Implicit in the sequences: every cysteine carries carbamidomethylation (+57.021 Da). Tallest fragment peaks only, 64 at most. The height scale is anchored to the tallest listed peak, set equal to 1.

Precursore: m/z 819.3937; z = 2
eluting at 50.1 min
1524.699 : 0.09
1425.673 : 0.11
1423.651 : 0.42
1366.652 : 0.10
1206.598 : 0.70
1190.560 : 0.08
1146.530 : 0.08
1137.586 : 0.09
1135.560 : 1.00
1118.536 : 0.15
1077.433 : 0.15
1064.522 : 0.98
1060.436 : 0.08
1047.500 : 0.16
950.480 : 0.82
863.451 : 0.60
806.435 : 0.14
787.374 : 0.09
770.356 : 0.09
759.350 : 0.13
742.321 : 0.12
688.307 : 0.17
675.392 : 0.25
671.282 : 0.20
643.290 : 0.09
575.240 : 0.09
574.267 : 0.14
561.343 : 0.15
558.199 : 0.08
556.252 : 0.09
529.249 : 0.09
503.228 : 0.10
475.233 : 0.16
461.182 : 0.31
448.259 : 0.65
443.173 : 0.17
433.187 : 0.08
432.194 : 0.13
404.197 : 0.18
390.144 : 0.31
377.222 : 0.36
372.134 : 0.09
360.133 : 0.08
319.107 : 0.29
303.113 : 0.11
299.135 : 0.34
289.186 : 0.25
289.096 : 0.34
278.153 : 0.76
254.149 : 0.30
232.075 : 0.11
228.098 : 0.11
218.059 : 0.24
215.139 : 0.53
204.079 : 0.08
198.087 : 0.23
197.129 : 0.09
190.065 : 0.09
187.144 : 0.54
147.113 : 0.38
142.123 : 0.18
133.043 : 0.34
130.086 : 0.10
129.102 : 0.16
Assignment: ITGCAANSGMNIAVMK
Probability correct: 0.99
PTMs: only the fixed ones
Elemental formula: C66H116N20O22S3
Precursor error: -0.4 ppm
Share of listed intensity explained: 79%
Cleavages seen: 14 of 15
Order not shown by the fragments: G3-C4
Fragment matches: 129.102 y(1)-H2O, 130.086 y(1)-NH3, 133.043 imm. C(cam), 147.113 y(1), 187.144 a(2), 190.065 int(GC-CO), 197.129 b(2)-H2O, 204.079 int(CA-CO), 215.139 b(2), 218.059 int(GC), 232.075 int(CA), 254.149 b(3)-H2O, 278.153 y(2), 289.096 int(GCA), 303.113 int(CAA), 319.107 int(TGC), 360.133 int(GCAA), 377.222 y(3), 390.144 int(TGCA), 404.197 a(4), 432.194 b(4), 448.259 y(4), 475.233 a(5), 503.228 b(5), 556.252 b(6)-H2O, 561.343 y(5), 574.267 b(6), 671.282 b(7)-NH3, 675.392 y(6), 688.307 b(7), 806.435 y(7), 863.451 y(8), 950.480 y(9), 1047.500 y(10)-NH3, 1064.522 y(10), 1118.536 y(11)-NH3, 1135.560 y(11), 1206.598 y(12), 1423.651 y(14), 1524.699 y(15)

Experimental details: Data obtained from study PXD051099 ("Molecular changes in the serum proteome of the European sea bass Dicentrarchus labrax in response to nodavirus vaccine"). The sample originates from Dicentrarchus labrax. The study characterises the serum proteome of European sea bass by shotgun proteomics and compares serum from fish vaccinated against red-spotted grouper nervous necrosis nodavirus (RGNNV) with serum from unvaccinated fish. Sample conditions: material: blood serum. The digestion used trypsin. The data come from Orbitrap Exploris 480.